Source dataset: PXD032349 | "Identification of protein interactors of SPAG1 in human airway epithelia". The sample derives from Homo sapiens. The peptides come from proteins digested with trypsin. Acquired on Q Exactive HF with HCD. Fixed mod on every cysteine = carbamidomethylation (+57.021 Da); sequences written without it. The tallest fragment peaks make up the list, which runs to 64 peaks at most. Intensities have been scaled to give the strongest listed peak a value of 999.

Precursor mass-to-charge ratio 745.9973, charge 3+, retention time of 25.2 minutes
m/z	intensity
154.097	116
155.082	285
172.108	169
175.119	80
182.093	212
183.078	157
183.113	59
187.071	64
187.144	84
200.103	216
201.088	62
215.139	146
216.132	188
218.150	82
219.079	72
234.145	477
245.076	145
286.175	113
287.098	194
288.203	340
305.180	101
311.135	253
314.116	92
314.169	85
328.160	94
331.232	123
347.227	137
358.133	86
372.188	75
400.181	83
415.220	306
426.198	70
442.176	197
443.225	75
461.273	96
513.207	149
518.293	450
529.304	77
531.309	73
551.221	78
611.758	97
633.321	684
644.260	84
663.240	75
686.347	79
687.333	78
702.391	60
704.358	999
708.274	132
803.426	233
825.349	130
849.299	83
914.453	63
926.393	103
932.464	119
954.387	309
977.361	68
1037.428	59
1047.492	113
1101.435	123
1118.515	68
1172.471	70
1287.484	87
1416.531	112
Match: QAQQDRDEM(ox)ADEVAN(deam)GNLSK, firm
Mods: oxidation on M9 and deamidation on N15
Calculated monoisotopic mass: 2234.9710 Da
Error: -0.4 ppm
Explained intensity: 67%
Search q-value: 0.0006
Protein: Myosin-14 (MYH14, Q7Z406)
Location: 1722-1741
Observed mass: 2234.970 Da
Order not fixed by the main ion series: Q1-A2, Q4-M9, S19-K20
Explained peaks: 234.15 = y2 +SK, 347.23 = y3 +L, 461.27 = y4 +N, 518.29 = y5 +G, 633.32 = y6 +N(deam), 704.36 = y7 +A, 803.43 = y8 +V, 932.46 = y9 +E, 1047.49 = y10 +D, 1118.52 = y11 +A, 200.10 = b2 +QA, 328.16 = b3 +Q, 216.13 = y2-H2O, 686.35 = y7-H2O, 687.33 = y7-NH3, 914.45 = y9-H2O, 182.09 = b2-H2O, 183.08 = b2-NH3, 311.14 = b3-NH3, 825.35 = b7-NH3, 954.39 = b8-NH3, 1101.44 = b9-NH3, 551.22 = b9-NH3^2, 1172.47 = b10-NH3, 1287.48 = b11-NH3, 644.26 = b11-NH3^2, 1416.53 = b12-NH3, 708.27 = b12-H2O^2, 172.11 = a2, 187.07 = int(AD), 219.08 = int(M(ox)A), 245.08 = int(DE), 287.10 = int(N(deam)GN), 358.13 = int(AN(deam)GN), 372.19 = int(GNLS), 400.18 = int(N(deam)GNL)